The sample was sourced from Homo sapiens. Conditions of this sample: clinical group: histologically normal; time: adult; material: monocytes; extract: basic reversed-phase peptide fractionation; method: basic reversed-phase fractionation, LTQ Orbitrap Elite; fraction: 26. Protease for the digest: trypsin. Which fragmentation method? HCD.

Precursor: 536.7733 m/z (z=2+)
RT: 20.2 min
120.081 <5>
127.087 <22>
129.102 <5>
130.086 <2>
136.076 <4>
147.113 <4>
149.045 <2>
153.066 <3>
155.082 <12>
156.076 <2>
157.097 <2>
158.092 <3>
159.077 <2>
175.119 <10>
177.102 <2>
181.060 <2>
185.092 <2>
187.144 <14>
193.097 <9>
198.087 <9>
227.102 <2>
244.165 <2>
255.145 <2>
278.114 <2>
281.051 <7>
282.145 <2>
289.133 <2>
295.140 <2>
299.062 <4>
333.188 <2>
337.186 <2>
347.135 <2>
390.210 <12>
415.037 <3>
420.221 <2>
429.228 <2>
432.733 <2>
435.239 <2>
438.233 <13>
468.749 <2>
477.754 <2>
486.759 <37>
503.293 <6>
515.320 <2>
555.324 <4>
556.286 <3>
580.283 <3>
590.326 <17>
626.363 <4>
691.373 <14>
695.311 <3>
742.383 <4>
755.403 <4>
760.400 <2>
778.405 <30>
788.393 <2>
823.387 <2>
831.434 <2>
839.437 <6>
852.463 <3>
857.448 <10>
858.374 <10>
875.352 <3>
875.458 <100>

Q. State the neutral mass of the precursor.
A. 1071.532 Da, where the mass equals 2 times (m/z − 1.00728).

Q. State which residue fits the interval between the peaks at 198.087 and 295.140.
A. The distance between the peaks is 97.053, which fits the residue mass of proline (P), 97.053.

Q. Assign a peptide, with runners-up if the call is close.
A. (carb)-GPPSTSLGASR
Match probability: 99%

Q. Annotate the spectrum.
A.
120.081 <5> [unknown]
127.087 <22> [unknown]
129.102 <5> [unknown]
130.086 <2> [unknown]
136.076 <4> [unknown]
147.113 <4> [unknown]
149.045 <2> [unknown]
153.066 <3> [unknown]
155.082 <12> [unknown]
156.076 <2> [unknown]
157.097 <2> [internal PS-CO]
158.092 <3> [y1-NH3]
159.077 <2> [internal AS]
175.119 <10> [y1]
177.102 <2> [unknown]
181.060 <2> [unknown]
185.092 <2> [internal PS]
187.144 <14> [unknown]
193.097 <9> [unknown]
198.087 <9> [b2]
227.102 <2> [unknown]
244.165 <2> [unknown]
255.145 <2> [unknown]
278.114 <2> [unknown]
281.051 <7> [unknown]
282.145 <2> [internal PPS]
289.133 <2> [unknown]
295.140 <2> [b3]
299.062 <4> [unknown]
333.188 <2> [y3]
337.186 <2> [y7-H2O²⁺]
347.135 <2> [unknown]
390.210 <12> [y4]
415.037 <3> [unknown]
420.221 <2> [unknown]
429.228 <2> [y9-H2O²⁺]
432.733 <2> [unknown]
435.239 <2> [unknown]
438.233 <13> [y9²⁺]
468.749 <2> [unknown]
477.754 <2> [y10-H2O²⁺]
486.759 <37> [y10²⁺]
503.293 <6> [y5]
515.320 <2> [unknown]
555.324 <4> [unknown]
556.286 <3> [unknown]
580.283 <3> [unknown]
590.326 <17> [y6]
626.363 <4> [unknown]
691.373 <14> [y7]
695.311 <3> [unknown]
742.383 <4> [unknown]
755.403 <4> [unknown]
760.400 <2> [y8-H2O]
778.405 <30> [y8]
788.393 <2> [unknown]
823.387 <2> [unknown]
831.434 <2> [unknown]
839.437 <6> [unknown]
852.463 <3> [unknown]
857.448 <10> [y9-H2O]
858.374 <10> [unknown]
875.352 <3> [unknown]
875.458 <100> [y9]

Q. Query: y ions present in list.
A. y1, y3, y4, y5, y6, y7, y8, y9 and y10.

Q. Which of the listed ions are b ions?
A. b2 and b3.

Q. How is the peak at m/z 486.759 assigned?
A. The ion y10²⁺ gives the peak at m/z 486.759; it corresponds to the last 10 residues (PPSTSLGASR), charge 2+.